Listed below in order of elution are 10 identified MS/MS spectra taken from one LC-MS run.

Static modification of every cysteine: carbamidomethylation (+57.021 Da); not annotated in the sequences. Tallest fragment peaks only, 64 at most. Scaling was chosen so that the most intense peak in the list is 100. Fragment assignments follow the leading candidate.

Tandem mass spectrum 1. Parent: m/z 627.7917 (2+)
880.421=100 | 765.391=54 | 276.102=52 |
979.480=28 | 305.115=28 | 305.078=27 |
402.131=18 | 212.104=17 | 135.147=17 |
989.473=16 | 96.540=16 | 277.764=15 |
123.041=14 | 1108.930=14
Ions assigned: 765.39 y6, 880.42 y7 +D, 979.48 y8 +V, 276.10 b3 +GAM[+15.9949], 212.10 b3-CH4SO
Likeliest peptide: GAM[+15.9949]VDFDEARK
Posterior probability: 90%

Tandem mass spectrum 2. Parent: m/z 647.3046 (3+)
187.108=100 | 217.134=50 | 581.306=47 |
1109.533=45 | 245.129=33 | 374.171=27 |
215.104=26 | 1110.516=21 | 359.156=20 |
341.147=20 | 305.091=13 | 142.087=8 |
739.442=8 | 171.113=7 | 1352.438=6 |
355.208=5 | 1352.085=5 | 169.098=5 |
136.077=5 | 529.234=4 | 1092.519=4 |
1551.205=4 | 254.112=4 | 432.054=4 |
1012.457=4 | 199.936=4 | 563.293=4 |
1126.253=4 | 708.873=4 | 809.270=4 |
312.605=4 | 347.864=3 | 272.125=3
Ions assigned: 355.21 y3 +HAK, 581.31 y5 +PE, 1012.46 y9, 1109.53 y10 +P, 215.10 b2 +DV, 359.16 b4 +SG, 563.29 y5-H2O, 341.15 b4-H2O, 187.11 a2, 217.13 internal PF-CO, 245.13 internal PF, 374.17 internal PFE
Likeliest peptide: DVSGVPFEPTNTDPEHAK
Posterior probability: 90%

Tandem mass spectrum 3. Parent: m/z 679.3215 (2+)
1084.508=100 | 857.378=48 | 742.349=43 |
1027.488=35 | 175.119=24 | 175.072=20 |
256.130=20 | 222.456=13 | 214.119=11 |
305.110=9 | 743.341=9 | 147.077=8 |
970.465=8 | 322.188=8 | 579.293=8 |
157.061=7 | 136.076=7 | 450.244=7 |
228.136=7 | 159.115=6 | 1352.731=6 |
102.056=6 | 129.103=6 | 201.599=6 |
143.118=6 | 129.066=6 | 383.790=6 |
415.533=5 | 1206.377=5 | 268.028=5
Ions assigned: 175.12 y1 +R, 322.19 y2 +F, 450.24 y3 +Q, 579.29 y4 +E, 742.35 y5 +Y, 857.38 y6 +D, 970.47 y7 +L, 1027.49 y8 +G, 1084.51 y9 +G, 175.07 b2 +SS, 157.06 b2-H2O, 256.13 b3-H2O, 147.08 a2, 214.12 internal VGG, 228.14 internal GGL, 102.06 Imm-E, 136.08 Imm-Y
Likeliest peptide: SSVGGLDYEQFR
Posterior probability: 99%

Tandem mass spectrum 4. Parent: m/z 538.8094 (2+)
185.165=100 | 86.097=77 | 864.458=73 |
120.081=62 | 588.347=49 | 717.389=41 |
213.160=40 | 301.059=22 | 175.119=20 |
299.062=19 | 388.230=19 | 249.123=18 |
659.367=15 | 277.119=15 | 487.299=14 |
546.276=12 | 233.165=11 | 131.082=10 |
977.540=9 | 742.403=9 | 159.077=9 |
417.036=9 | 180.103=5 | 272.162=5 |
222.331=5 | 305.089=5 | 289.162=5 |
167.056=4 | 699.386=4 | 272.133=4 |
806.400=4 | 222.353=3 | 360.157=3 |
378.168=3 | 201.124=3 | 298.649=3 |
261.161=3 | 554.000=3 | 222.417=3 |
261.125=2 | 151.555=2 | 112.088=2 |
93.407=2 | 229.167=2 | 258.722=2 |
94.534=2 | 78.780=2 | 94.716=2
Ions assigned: 175.12 y1 +R, 289.16 y2 +N, 388.23 y3 +V, 487.30 y4 +V, 588.35 y5 +T, 717.39 y6 +E, 864.46 y7 +F, 977.54 y8 +L, 213.16 b2 +VL, 272.13 y2-NH3, 699.39 y6-H2O, 185.17 a2, 201.12 internal TV, 233.17 internal LF-CO, 249.12 internal FE-CO, 261.16 internal LF, 277.12 internal FE, 360.16 internal FET-H2O, 378.17 internal FET, 86.10 Imm-L/I, 112.09 Imm-R-NH3, 120.08 Imm-F
Likeliest peptide: VLFETVVNR
Posterior probability: 99%
Likely co-fragmented peptide: SALM[+15.9949]LWNAR, 2+, precursor 539.28. Ions: 159.08 b2, 272.16 b3, 546.28 y4, 659.37 y5, 806.40 y6

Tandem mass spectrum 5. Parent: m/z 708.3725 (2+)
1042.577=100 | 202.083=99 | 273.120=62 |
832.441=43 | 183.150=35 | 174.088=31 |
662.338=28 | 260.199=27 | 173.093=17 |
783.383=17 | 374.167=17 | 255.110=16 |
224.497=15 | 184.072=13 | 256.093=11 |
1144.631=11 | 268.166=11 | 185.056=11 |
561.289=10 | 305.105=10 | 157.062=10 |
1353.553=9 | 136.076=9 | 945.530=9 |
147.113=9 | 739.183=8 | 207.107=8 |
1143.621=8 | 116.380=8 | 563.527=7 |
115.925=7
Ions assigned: 147.11 y1 +K, 260.20 y2 +L, 561.29 y5 +ADD, 662.34 y6 +T, 832.44 y8 +GI, 945.53 y9 +I, 1042.58 y10 +P, 1143.62 y11 +T, 202.08 b2 +NS, 273.12 b3 +A, 374.17 b4 +T, 184.07 b2-H2O, 185.06 b2-NH3, 255.11 b3-H2O, 256.09 b3-NH3, 174.09 a2, 173.09 internal AT, 268.17 internal PIG
Likeliest peptide: NSATPIGITADDLK
Posterior probability: 99%

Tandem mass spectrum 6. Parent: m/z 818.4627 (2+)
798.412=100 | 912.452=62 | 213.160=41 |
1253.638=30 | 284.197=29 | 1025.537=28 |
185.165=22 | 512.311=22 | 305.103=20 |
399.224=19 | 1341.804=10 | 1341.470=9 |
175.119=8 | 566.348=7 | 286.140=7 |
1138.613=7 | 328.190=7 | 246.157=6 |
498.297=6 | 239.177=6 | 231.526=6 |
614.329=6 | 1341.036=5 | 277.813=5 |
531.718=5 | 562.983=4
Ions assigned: 175.12 y1 +R, 246.16 y2 +A, 614.33 y6, 798.41 y8 +PS, 912.45 y9 +N, 1025.54 y10 +L, 1138.61 y11 +L, 1253.64 y12 +D, 213.16 b2 +VL, 284.20 b3 +A, 498.30 b5 +VD, 185.17 a2, 286.14 internal AVD, 399.22 internal LAVD
Likeliest peptide: VLAVDLLNPSPAAEAR
Posterior probability: 99%

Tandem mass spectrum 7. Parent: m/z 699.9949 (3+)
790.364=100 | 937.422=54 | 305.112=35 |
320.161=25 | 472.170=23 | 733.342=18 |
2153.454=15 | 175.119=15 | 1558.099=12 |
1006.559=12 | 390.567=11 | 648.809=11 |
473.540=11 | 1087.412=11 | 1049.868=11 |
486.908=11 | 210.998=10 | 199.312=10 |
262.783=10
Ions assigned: 175.12 y1 +R, 733.34 y6, 790.36 y7 +G, 937.42 y8 +F, 320.16 b3 +VGY, 472.17 internal PGDSD
Likeliest peptide: VGYVPGDSDTGLFGGNSNWR
Posterior probability: 90%

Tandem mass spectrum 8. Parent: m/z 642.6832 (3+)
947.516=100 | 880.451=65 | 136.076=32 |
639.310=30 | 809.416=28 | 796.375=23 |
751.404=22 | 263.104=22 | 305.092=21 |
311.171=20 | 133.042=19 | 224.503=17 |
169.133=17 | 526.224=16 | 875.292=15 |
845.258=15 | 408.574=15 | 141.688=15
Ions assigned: 751.40 y6, 947.52 y8 +PV, 526.22 b5, 639.31 b6 +L, 809.42 b8 +LG, 880.45 b9 +A, 311.17 internal PVN
Likeliest peptide: HSTAELLGAVPVNTELFK
Posterior probability: 90%

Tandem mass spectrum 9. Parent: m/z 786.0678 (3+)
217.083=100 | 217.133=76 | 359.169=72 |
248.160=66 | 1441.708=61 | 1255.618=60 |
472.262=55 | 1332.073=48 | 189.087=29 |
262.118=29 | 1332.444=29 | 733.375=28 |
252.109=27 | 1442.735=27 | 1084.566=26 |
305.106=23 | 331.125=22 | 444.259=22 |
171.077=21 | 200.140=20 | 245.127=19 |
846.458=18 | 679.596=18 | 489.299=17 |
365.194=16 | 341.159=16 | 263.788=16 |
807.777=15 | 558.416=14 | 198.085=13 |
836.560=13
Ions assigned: 248.16 y2 +TK, 489.30 y4 +QI, 733.38 y6 +ED, 846.46 y7 +L, 1084.57 y9 +TH, 1255.62 y11 +GN, 217.08 b2 +TD, 331.13 b3 +N, 189.09 a2, 217.13 internal PF-CO, 245.13 internal PF, 262.12 internal FN, 359.17 internal NPF
Likeliest peptide: TDNPFNLLSVGNTHLEDQITK
Posterior probability: 90%

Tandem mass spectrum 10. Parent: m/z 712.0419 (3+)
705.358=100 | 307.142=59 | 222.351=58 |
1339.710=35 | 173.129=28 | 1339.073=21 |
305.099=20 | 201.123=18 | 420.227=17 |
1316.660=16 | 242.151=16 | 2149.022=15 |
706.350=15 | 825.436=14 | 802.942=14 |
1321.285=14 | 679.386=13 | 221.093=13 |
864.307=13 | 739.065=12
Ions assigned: 307.14 y2 +CK, 420.23 y3 +I, 705.36 y6 +PTS, 201.12 b2 +LS, 1316.66 b11, 173.13 a2, 242.15 internal LQ
Likeliest peptide: LSLQVHFFTQDLPTSICK
Posterior probability: 90%

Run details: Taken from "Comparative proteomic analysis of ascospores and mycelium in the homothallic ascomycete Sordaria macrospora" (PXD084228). Taxon: Sordaria macrospora. Sample details: genotype: wild type; medium: SWG medium. Enzyme used for proteolysis: trypsin. MS/MS on Q Exactive HF, fragmentation by HCD.